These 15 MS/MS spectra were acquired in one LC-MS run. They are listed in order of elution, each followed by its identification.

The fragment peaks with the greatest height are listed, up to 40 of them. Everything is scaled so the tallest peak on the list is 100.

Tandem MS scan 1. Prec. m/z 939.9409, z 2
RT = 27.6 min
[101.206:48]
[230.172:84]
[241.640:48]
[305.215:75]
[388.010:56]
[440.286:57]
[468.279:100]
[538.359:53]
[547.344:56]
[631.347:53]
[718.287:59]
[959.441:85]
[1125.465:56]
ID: (+304.21)-YYC(+57.02)ETC(+57.02)C(+57.02)SK(+304.21)
Assignment confidence: 0.90
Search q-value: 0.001; Species: Mus musculus
Fragment annotation: y2 at 538.359; b1 at 468.279; b2 at 631.347; a1 at 440.286; intact tag at 305.215

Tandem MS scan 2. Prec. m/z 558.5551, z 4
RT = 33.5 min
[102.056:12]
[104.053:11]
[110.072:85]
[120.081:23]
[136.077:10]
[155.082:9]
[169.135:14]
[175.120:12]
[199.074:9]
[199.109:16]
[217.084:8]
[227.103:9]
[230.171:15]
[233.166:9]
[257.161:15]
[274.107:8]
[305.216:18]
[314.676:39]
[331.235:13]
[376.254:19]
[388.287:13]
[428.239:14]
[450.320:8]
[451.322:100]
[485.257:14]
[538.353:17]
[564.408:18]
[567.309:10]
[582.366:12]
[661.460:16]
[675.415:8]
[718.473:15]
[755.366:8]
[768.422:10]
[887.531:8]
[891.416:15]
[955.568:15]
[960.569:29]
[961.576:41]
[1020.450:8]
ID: (+304.21)-AHDVQNPLHFGEMK(+304.21)
Assignment confidence: 0.99
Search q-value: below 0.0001; Species: Mus musculus
Fragment annotation: y1 at 451.322; y2 at 582.366; y4 at 768.422; b1 at 376.254; b2^2+ at 257.161; b3^2+ at 314.676; b5^2+ at 428.239; b6^2+ at 485.257; imm. E at 102.056; imm. M at 104.053; imm. H at 110.072; imm. F at 120.081; intact tag at 305.216

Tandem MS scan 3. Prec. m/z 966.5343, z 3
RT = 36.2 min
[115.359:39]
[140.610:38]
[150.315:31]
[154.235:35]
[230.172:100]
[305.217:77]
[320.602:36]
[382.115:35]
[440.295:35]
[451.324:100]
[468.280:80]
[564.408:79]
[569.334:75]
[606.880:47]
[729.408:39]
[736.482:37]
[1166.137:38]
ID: (+304.21)-YTPEK(+304.21)ETLESC(+57.02)TNATLK(+304.21)
Assignment confidence: 0.90
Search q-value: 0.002; Species: Mus musculus
Fragment annotation: y1 at 451.324; y2 at 564.408; y4 at 736.482; b1 at 468.280; b2 at 569.334; b7^2+ at 729.408; intact tag at 305.217

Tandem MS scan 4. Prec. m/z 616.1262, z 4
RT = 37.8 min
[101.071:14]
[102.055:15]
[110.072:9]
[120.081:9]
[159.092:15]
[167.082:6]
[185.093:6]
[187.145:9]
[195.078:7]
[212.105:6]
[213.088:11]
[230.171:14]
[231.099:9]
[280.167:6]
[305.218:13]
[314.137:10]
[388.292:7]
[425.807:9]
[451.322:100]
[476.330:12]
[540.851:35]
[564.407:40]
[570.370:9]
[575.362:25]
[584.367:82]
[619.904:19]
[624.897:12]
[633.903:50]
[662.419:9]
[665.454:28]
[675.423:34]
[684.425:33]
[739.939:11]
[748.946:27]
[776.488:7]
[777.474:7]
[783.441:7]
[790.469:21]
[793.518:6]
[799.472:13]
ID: (+304.21)-K(+304.21)ITESVTETAQTIK(+304.21)
Assignment confidence: 0.99
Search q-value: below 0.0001; Species: Mus musculus
Fragment annotation: y1 at 451.322; y2 at 564.407; y3 at 665.454; y4 at 793.518; b2^2+ at 425.807; b3^2+ at 476.330; b4^2+ at 540.851; b5^2+ at 584.367; b6^2+ at 633.903; b7^2+ at 684.425; b8^2+ at 748.946; b9^2+ at 799.472; y4-17 at 776.488; b5-18^2+ at 575.362; b6-18^2+ at 624.897; b7-18^2+ at 675.423; b8-18^2+ at 739.939; b9-18^2+ at 790.469; internal TE-18 at 213.088; internal TE at 231.099; imm. Q at 101.071; imm. E at 102.055; intact tag at 305.218

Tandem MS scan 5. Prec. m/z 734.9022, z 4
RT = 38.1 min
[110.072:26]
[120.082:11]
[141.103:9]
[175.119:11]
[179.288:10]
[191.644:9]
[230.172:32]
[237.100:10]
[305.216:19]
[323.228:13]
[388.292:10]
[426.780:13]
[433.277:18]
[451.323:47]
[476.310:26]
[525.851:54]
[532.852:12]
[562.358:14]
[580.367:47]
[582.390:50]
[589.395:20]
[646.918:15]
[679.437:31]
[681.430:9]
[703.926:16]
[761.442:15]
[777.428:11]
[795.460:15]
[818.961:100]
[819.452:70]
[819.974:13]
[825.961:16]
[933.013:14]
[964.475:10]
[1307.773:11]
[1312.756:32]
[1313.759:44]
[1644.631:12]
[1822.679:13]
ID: (+304.21)-K(+304.21)DVVIQDDDVEC(+57.02)TMVEK(+304.21) via the M+1 peak
Assignment confidence: 0.90
Fragment annotation: y1 at 451.323; y2 at 580.367; y3 at 679.437; b2^2+ at 426.780; b3^2+ at 476.310; b4^2+ at 525.851; b5^2+ at 582.390; b7^2+ at 703.926; b8^2+ at 761.442; b9^2+ at 818.961; b11^2+ at 933.013; y2-18 at 562.358; intact tag at 305.216

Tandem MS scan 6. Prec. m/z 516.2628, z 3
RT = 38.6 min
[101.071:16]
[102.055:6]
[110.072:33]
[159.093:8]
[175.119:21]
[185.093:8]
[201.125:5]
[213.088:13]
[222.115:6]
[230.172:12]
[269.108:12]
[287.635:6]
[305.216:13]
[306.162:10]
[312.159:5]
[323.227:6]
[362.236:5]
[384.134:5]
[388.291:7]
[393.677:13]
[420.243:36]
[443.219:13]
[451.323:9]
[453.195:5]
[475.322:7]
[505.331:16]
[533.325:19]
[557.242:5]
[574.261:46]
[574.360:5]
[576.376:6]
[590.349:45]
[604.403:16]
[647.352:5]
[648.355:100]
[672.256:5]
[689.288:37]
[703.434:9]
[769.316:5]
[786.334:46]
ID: (+304.21)-DLDLPDMHMR
Assignment confidence: 0.99
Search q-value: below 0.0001; Species: Mus musculus
Fragment annotation: y1 at 175.119; y2 at 306.162; y3 at 443.219; y3^2+ at 222.115; y4 at 574.261; y4^2+ at 287.635; y5 at 689.288; y6 at 786.334; y6^2+ at 393.677; b1 at 420.243; b2 at 533.325; b3 at 648.355; y4-17 at 557.242; y5-17 at 672.256; y6-17 at 769.316; a2 at 505.331; internal PD-28 at 185.093; internal PD at 213.088; internal MH at 269.108; internal DMH at 384.134; imm. H at 110.072; intact tag at 305.216

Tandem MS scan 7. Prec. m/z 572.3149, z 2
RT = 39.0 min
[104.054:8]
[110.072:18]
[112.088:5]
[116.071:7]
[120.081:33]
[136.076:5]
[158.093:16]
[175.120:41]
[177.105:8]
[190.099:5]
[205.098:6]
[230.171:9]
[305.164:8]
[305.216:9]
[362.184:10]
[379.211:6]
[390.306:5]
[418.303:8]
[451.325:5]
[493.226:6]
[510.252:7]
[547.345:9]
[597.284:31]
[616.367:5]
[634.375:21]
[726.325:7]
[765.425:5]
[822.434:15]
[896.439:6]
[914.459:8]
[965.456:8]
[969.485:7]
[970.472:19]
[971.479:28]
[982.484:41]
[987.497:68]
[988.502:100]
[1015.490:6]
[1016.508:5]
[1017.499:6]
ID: (+304.21)-LESMGFR
Assignment confidence: 0.99
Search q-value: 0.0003; Species: Mus musculus
Fragment annotation: y1 at 175.120; y3 at 379.211; y4 at 510.252; y5 at 597.284; y6 at 726.325; b1 at 418.303; b2 at 547.345; b3 at 634.375; b4 at 765.425; b5 at 822.434; y1-17 at 158.093; y2-17 at 305.164; y3-17 at 362.184; y4-17 at 493.226; b3-18 at 616.367; a1 at 390.306; internal GF-28 at 177.105; internal GF at 205.098; imm. M at 104.054; imm. R-17 at 112.088; imm. F at 120.081; intact tag at 305.216

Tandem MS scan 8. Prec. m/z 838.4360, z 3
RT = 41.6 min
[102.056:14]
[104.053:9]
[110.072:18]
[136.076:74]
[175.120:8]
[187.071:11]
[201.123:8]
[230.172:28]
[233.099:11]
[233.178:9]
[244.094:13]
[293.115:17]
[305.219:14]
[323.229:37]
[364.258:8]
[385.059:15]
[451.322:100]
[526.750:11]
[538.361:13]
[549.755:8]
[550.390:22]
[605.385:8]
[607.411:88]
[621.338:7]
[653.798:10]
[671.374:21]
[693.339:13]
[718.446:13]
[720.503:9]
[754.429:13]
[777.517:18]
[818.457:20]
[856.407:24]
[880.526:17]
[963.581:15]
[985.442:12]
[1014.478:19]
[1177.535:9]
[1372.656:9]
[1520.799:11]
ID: (+304.21)-TGYESGDYEMLGEGLGVK(+304.21)
Assignment confidence: 0.90
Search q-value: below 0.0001; Species: Mus musculus
Fragment annotation: y1 at 451.322; y2 at 550.390; y3 at 607.411; y5 at 777.517; y7 at 963.581; b7 at 1014.478; b8 at 1177.535; internal GE at 187.071; internal GEG at 244.094; internal YE at 293.115; imm. E at 102.056; imm. M at 104.053; imm. Y at 136.076

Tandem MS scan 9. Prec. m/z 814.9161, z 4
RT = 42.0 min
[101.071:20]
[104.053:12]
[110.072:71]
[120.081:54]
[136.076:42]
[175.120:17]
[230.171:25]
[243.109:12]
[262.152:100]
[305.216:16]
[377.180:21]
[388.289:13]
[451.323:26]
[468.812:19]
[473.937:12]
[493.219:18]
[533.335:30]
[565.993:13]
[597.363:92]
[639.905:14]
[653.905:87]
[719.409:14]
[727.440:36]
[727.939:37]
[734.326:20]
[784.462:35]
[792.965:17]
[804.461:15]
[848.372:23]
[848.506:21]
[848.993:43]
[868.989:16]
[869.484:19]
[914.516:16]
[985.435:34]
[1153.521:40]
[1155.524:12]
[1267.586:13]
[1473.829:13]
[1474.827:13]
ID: (+304.21)-K(+304.21)QAEQLFNQMYNPAHNIEDDSR
Assignment confidence: 0.99
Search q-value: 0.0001; Species: Mus musculus
Fragment annotation: y1 at 175.120; y2 at 262.152; y3 at 377.180; y7 at 848.372; y8 at 985.435; y8^2+ at 493.219; y10 at 1153.521; b3^2+ at 468.812; b4^2+ at 533.335; b5^2+ at 597.363; b6^2+ at 653.905; b7^2+ at 727.440; b8^2+ at 784.462; internal NQ at 243.109; imm. Q at 101.071; imm. M at 104.053; imm. H at 110.072; imm. F at 120.081; imm. Y at 136.076; intact tag at 305.216; b7^2+ isotope at 727.939

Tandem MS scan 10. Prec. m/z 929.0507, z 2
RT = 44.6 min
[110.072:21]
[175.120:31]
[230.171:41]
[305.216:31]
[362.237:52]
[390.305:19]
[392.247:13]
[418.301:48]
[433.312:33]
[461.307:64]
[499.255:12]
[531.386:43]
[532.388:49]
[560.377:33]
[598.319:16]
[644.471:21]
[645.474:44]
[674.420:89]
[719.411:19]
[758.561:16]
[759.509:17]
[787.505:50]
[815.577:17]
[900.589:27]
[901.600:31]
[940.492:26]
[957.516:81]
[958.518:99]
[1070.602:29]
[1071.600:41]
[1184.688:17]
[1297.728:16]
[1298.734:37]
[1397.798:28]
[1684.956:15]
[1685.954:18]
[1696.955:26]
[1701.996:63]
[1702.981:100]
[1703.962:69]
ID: (+304.21)-GVVNILPGSGSLVGQR
Assignment confidence: 0.90
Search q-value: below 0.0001; Species: Mus musculus
Fragment annotation: y1 at 175.120; y10 at 957.516; y11 at 1070.602; y13 at 1297.728; b1 at 362.237; b2 at 461.307; b3 at 560.377; b4 at 674.420; b5 at 787.505; b6 at 900.589; y10-17 at 940.492; a2 at 433.312; a5 at 759.509; internal PGSGSL at 499.255; intact tag at 305.216; b6 isotope at 901.600; y10 isotope at 958.518

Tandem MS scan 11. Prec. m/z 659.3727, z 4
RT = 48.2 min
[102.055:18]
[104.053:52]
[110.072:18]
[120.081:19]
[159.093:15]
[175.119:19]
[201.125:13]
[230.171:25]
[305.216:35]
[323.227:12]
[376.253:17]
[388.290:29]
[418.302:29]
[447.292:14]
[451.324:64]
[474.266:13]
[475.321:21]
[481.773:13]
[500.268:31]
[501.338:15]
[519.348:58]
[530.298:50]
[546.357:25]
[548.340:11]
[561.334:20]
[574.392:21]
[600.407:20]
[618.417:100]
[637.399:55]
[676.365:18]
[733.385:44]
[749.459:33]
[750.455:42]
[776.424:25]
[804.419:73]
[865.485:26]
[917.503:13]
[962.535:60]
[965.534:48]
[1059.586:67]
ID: (+304.21)-LTVMTDLEDK(+304.21)NEWK(+304.21)
Assignment confidence: 0.99
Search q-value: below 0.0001; Species: Mus musculus
Fragment annotation: y1 at 451.324; y2 at 637.399; b1 at 418.302; b2 at 519.348; b3 at 618.417; b4 at 749.459; b6 at 965.534; b2-18 at 501.338; b3-18 at 600.407; imm. E at 102.055; imm. M at 104.053; imm. W at 159.093; intact tag at 305.216

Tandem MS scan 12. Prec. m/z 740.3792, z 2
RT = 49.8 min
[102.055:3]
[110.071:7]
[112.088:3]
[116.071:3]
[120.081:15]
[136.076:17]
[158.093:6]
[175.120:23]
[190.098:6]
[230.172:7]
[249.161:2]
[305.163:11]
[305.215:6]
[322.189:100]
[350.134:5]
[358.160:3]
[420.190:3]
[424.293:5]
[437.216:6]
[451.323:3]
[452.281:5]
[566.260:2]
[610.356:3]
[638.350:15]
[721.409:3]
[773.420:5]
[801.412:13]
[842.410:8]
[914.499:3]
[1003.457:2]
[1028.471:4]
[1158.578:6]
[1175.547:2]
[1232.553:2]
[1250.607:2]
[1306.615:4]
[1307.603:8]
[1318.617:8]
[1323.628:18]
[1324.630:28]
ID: (+304.21)-FGEYIEDFR
Assignment confidence: 0.99
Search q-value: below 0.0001; Species: Mus musculus
Fragment annotation: y1 at 175.120; y2 at 322.189; y3 at 437.216; y4 at 566.260; y6 at 842.410; y8 at 1028.471; b1 at 452.281; b3 at 638.350; b4 at 801.412; b5 at 914.499; b7 at 1158.578; y1-17 at 158.093; y2-17 at 305.163; y3-17 at 420.190; a1 at 424.293; a3 at 610.356; a4 at 773.420; internal GEY at 350.134; internal IED at 358.160; imm. E at 102.055; imm. R-17 at 112.088; imm. F at 120.081; imm. Y at 136.076; intact tag at 305.215

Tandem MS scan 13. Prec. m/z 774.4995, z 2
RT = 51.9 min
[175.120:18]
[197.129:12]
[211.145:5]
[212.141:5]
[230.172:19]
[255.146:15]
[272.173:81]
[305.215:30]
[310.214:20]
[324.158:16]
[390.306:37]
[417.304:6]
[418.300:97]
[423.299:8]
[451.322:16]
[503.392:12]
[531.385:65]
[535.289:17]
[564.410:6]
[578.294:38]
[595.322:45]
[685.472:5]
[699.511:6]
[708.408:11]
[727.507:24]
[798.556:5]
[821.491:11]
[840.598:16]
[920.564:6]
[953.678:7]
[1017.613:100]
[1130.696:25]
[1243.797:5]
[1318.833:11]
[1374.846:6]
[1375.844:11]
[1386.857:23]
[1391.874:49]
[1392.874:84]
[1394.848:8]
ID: (+304.21)-LIPVILPPEPR
Assignment confidence: 0.99
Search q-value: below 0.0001; Species: Mus musculus
Fragment annotation: y1 at 175.120; y2 at 272.173; y5 at 595.322; y6 at 708.408; y7 at 821.491; y8 at 920.564; y9 at 1017.613; y10 at 1130.696; b1 at 418.300; b2 at 531.385; b4 at 727.507; b5 at 840.598; b6 at 953.678; y2-17 at 255.146; y5-17 at 578.294; a1 at 390.306; a2 at 503.392; a4 at 699.511; internal PV at 197.129; internal IP at 211.145; internal IPV at 310.214; internal PPE at 324.158; internal IPVI at 423.299; intact tag at 305.215

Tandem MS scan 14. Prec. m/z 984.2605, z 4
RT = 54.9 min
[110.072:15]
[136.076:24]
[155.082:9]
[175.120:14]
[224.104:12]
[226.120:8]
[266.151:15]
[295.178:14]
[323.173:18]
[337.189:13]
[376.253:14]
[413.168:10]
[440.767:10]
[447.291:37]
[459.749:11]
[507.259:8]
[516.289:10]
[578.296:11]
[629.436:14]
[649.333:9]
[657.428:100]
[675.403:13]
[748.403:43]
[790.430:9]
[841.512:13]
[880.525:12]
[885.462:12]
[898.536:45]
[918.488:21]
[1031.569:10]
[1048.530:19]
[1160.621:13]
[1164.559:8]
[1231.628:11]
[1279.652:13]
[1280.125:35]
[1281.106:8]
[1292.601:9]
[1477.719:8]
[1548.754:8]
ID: (+304.21)-AAPLPSGPPAAAAPPGAPGEELYAALEDYHPAELYR
Assignment confidence: 0.90
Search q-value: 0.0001; Species: Mus musculus
Fragment annotation: y1 at 175.120; y6 at 748.403; y7 at 885.462; y8 at 1048.530; y10 at 1292.601; b1 at 376.253; b2 at 447.291; b4 at 657.428; b6 at 841.512; b7 at 898.536; b7-18 at 880.525; a4 at 629.436; internal GP at 155.082; internal PGA at 226.120; internal PPA at 266.151; internal GPPA at 323.173; internal PPAA at 337.189; internal PGEE at 413.168; internal PSGPPA at 507.259; imm. H at 110.072; imm. Y at 136.076

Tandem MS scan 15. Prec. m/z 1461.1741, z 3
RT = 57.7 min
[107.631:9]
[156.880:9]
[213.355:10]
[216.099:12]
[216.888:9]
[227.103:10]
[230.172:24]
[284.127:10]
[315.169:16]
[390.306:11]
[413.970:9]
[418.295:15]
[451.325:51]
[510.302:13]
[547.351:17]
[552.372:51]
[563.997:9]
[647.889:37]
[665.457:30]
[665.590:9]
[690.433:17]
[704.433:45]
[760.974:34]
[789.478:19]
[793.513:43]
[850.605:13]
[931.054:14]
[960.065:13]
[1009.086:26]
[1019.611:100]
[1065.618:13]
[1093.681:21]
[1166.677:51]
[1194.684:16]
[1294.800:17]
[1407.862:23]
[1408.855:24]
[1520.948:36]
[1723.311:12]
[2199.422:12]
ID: (+304.21)-IK(+304.21)QDSNLIGPEGGVLSSTVVSQVQAVFPEGALTK(+304.21)
Assignment confidence: 0.90
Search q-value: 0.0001; Species: Mus musculus
Fragment annotation: y1 at 451.325; y2 at 552.372; y3 at 665.457; y5 at 793.513; y7 at 1019.611; y7^2+ at 510.302; y8 at 1166.677; b1 at 418.295; b2 at 850.605; b4 at 1093.681; b4^2+ at 547.351; b6^2+ at 647.889; b7 at 1407.862; b7^2+ at 704.433; b8 at 1520.948; b8^2+ at 760.974; b9^2+ at 789.478; b12^2+ at 931.054; b14^2+ at 1009.086; b15^2+ at 1065.618; b18-17^2+ at 1194.684; a1 at 390.306; internal SQ at 216.099; internal PE at 227.103; internal GPE at 284.127; internal SNL at 315.169; b7 isotope at 1408.855

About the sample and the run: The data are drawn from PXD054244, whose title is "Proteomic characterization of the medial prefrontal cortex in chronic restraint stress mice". Sample: Mus musculus. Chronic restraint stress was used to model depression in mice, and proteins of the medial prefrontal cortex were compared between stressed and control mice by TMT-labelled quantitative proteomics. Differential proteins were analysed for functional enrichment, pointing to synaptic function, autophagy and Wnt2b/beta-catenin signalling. Digestion: trypsin. Instrument = Orbitrap Fusion Lumos.